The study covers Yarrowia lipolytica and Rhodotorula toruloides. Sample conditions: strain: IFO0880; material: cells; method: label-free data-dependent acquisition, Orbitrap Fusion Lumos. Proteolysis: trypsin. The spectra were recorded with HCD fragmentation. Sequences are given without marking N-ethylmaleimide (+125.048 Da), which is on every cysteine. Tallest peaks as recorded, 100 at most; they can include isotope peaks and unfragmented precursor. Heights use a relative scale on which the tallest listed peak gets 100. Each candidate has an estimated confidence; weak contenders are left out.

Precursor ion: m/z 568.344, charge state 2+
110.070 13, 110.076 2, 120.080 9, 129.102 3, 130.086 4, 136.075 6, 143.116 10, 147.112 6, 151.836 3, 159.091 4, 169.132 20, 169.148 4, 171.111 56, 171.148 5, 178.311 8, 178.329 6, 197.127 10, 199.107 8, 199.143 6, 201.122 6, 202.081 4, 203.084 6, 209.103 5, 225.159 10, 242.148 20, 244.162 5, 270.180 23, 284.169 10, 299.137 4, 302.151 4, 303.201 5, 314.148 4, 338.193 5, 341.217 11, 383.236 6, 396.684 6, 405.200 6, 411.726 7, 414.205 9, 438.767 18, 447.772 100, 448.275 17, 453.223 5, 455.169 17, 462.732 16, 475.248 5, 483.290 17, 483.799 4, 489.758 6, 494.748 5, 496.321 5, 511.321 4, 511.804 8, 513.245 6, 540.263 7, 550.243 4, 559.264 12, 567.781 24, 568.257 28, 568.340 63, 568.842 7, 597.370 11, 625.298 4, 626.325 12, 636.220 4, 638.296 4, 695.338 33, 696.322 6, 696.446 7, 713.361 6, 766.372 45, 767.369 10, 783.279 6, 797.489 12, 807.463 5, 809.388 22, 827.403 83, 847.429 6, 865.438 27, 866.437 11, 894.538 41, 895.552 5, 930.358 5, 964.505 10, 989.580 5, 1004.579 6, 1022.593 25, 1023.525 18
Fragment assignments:
y1 +K	147.112
y2 +H	284.169
y3 +V	383.236
y4 +I	496.321
y5 +T	597.370
y6 +V	696.446
y7 +T	797.489
y8 +P	894.538
y8^2+	447.772
y9^2+ +A	483.290
y10 +G	1022.593
y10^2+	511.804
b2 +IG	171.111
b3 +A	242.148
b10	989.580
y1-H2O	129.102
y1-NH3	130.086
y8-H2O^2+	438.767
y10-H2O	1004.579
a2	143.116
parent^2+	568.340
H immonium	110.070
y8^2+ M+1	448.275
parent^2+ M+1	568.842
Peptide matches:
1. IGAPTVTIVHK: confident
Molecular formula: C52H90N14O14 | Monoisotopic mass: 1134.6761 Da | Share of listed intensity explained: 41% | Bond coverage: 10 of 10 | From protein: BY PROTMAP: gi|472586130|gb|EMS23658.1| homoisocitrate dehydrogenase [Rhodosporidium toruloides NP11] gi|647397786|emb|CDR41047.1| RHTO0S05e11166g1_1 [Rhodosporidium toruloides] (FGENESH: predicted gene_12.323, A0A0K3CNQ1) | Protein's organism: Rhodotorula toruloides | Precursor neutral mass: 1134.673 Da | Peptide ends: one end was not made by the enzyme | Order not fixed by the main ion series: none